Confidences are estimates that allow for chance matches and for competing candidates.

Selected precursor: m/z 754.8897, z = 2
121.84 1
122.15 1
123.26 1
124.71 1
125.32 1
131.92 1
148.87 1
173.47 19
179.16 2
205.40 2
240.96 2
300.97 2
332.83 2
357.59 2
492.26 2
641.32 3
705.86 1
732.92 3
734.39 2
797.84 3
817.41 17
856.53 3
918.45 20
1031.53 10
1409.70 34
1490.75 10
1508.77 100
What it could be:
- VPGSHLTPIERESS (confidence 90%)
PTMs: none
Monoisotopic mass: 1507.7631 Da
Error: +1.2 ppm
Bond coverage: 4 of 13
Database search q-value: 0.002
Organism: Homo sapiens
Precursor neutral mass: 1507.765 Da
Fragment matches: 1508.77 [precursor], 1409.70 [y13], 918.45 [y8], 817.41 [y7], 1031.53 [b10], 492.26 [internal PGSHL]

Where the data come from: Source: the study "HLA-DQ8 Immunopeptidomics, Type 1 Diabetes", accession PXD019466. The analysed material came from Homo sapiens. Sample conditions: material: B lymphoblastoid cells (EBV-transformed), HLA-DQ8 immunopurified peptides; extract: anti-HLA-DQ immunoaffinity, acid elution. A protease was not used on the sample before the peptides were measured. Instrument for these spectra: Orbitrap Fusion.